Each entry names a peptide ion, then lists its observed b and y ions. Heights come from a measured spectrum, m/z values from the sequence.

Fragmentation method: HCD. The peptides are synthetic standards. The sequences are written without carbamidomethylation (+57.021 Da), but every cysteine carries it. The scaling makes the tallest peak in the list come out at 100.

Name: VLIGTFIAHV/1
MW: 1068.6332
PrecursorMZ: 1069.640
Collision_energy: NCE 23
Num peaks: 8
255.145 12 y2
326.182 19 y3
439.266 11 y4
631.381 14 b6
744.465 21 b7
815.503 40 b8
857.488 10 y8
952.561 100 b9

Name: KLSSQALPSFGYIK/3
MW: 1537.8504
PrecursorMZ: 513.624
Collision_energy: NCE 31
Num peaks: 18
147.113 6 y1
242.186 1 b2
260.197 3 y2
272.658 7 b5^2
308.177 7 b6^2
329.218 1 b3
406.221 34 y7^2
416.250 1 b4
423.260 2 y3
462.763 1 y8^2
480.282 6 y4
544.309 21 b5
615.346 85 b6
627.350 10 y5
714.382 18 y6
728.430 14 b7
811.435 100 y7
924.519 1 y8

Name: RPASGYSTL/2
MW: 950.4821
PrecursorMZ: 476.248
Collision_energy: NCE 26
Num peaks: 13
132.102 51 y1
233.150 51 y2
254.161 2 b2
316.661 4 b6^2
320.182 7 y3
325.198 3 b3
360.177 7 b7^2
410.701 6 b8^2
412.230 3 b4
469.252 17 b5
632.315 78 b6
719.347 91 b7
820.395 100 b8

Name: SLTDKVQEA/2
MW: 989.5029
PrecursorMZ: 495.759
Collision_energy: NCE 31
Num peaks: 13
201.123 55 b2
219.098 8 y2
302.171 9 b3
345.177 19 y6^2
347.156 8 y3
417.198 4 b4
446.225 6 y4
545.293 4 b5
574.320 12 y5
644.361 11 b6
689.346 23 y6
790.394 100 y7
901.463 3 b8

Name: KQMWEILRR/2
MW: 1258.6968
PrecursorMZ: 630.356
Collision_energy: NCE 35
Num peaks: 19
175.119 100 y1
257.161 10 b2
331.220 4 y2
388.201 7 b3
436.759 4 y6^2
444.304 4 y3
502.279 10 y7^2
543.300 4 b8^2
557.388 8 y4
566.308 21 y8^2
574.281 2 b4
686.431 7 y5
703.323 6 b5
816.407 3 b6
872.510 12 y6
929.491 2 b7
1003.551 25 y7
1085.592 16 b8
1131.609 24 y8

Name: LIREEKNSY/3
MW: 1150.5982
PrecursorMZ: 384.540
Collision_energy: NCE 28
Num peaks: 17
182.081 11 y1
192.142 1 b3^2
227.175 2 b2
269.113 8 y2
383.156 1 y3
383.277 1 b3
385.232 1 b6^2
442.253 4 b7^2
463.222 34 y7^2
485.769 6 b8^2
511.251 23 y4
512.319 1 b4
519.764 100 y8^2
640.294 1 y5
641.362 2 b5
769.336 1 y6
769.457 2 b6

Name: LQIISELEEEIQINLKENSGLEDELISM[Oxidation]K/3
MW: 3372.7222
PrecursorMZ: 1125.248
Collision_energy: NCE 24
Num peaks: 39
147.113 2 y1
242.150 15 b2
294.148 4 y2
355.234 100 b3
381.180 25 y3
468.318 28 b4
494.264 8 y4
555.350 10 b5
684.393 18 b6
736.391 4 y6
797.477 18 b7
804.893 13 y14^2
851.418 6 y7
861.435 9 y15^2
918.456 21 y16^2
926.519 12 b8
974.998 13 y17^2
980.461 9 y8
1012.052 3 b17^2
1039.028 20 y18^2
1055.562 7 b9
1093.545 9 y9
1095.570 16 y19^2
1141.100 5 b20^2
1150.566 6 y10
1160.091 8 y20^2
1184.604 11 b10
1224.612 14 y21^2
1237.598 4 y11
1289.134 19 y22^2
1297.689 9 b11
1345.676 16 y23^2
1410.197 8 y24^2
1425.747 6 b12
1453.713 28 y25^2
1480.684 5 y13
1510.255 10 y26^2
1538.831 6 b13
1566.797 7 y27^2